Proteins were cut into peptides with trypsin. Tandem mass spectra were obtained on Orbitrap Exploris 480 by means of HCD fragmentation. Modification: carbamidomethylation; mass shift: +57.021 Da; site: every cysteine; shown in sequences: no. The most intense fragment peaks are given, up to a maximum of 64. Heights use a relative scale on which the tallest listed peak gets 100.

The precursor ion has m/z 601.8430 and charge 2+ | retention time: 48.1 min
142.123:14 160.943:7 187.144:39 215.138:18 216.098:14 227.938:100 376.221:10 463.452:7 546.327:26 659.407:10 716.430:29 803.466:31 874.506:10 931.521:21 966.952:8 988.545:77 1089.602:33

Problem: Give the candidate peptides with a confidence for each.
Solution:
1) ITGGASGLGLGTAK	very strong

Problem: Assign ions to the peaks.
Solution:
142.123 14 ?
160.943 7 ?
187.144 39 a2
215.138 18 b2
216.098 14 int. TGG
227.938 100 ?
376.221 10 y4
463.452 7 ?
546.327 26 y6
659.407 10 y7
716.430 29 y8
803.466 31 y9
874.506 10 y10
931.521 21 y11
966.952 8 ?
988.545 77 y12
1089.602 33 y13

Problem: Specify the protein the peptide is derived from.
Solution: 3-hydroxyacyl-CoA dehydrogenase type-2 (Hsd17b10, G5BAY5, Heterocephalus glaber), residues 15 to 28.